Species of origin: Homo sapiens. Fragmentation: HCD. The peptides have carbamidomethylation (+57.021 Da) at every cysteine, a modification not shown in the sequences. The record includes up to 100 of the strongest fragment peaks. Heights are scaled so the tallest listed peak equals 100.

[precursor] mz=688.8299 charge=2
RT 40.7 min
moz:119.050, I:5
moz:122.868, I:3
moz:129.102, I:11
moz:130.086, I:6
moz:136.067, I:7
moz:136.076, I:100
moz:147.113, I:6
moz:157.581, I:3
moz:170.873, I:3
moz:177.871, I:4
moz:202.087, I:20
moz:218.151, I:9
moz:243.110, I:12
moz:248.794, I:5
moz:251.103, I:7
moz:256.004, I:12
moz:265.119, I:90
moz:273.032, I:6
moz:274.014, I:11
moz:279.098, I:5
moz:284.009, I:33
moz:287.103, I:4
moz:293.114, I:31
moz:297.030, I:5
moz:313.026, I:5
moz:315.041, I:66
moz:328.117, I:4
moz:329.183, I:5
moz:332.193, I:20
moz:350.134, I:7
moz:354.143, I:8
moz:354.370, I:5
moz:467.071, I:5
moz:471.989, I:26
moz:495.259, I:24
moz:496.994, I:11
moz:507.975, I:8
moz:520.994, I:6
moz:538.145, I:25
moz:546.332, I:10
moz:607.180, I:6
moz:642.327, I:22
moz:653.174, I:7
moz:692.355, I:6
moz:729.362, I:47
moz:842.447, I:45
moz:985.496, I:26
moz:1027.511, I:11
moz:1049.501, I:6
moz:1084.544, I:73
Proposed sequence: YEGGQLSFYNAK [confident]
Chemical formula: C63H89N15O20; Calculated mass: 1375.6408 Da; Share of listed intensity explained: 57%; Species: Homo sapiens; Precursor neutral mass: 1375.645 Da
Annotation: y1 = 147.113 | y2 = 218.151 | y3 = 332.193 | y4 = 495.259 | y5 = 642.327 | y6 = 729.362 | y7 = 842.447 | y10 = 1084.544 | b2 = 293.114 | b3 = 350.134 | y1-H2O = 129.102 | y1-NH3 = 130.086 | a2 = 265.119 | int(GGQ) = 243.110 | int(QLS) = 329.183 | imm(Y) = 136.076